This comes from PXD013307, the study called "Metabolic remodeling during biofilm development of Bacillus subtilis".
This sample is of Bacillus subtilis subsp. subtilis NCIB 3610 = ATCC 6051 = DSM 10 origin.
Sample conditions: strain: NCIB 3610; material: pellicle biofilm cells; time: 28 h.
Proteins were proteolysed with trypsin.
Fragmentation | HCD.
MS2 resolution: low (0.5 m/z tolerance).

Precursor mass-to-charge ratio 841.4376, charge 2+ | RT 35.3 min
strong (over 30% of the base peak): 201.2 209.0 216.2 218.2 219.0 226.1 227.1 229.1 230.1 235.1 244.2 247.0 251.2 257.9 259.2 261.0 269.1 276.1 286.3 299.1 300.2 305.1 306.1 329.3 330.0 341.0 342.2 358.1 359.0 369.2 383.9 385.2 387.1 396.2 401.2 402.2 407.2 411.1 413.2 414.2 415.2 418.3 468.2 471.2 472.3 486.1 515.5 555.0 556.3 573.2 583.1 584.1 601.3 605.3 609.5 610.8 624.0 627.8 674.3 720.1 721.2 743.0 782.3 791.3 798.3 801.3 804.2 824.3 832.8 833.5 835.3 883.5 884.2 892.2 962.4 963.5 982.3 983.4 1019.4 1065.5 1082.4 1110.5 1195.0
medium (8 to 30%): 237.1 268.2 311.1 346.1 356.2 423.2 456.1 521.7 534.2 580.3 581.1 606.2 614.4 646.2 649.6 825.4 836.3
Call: SK(but)DATFASGTLDLSAK, 0.85
Elemental formula: C73H120N18O27
Error: +2.1 ppm
From protein: Major biofilm matrix component (tasA, P54507)
Protein positions: 34-49
Order not shown by the fragments: S1-K2, S8-T10, L11-D12, A15-K16
Assignments:
218.2 → y2
268.2 → b2-H2O
286.3 → b2
305.1 → y3
401.2 → b3
418.3 → y4
472.3 → b4
573.2 → b5
646.2 → y6
791.3 → b7
832.8 → precursor-H2O 2+
962.4 → y10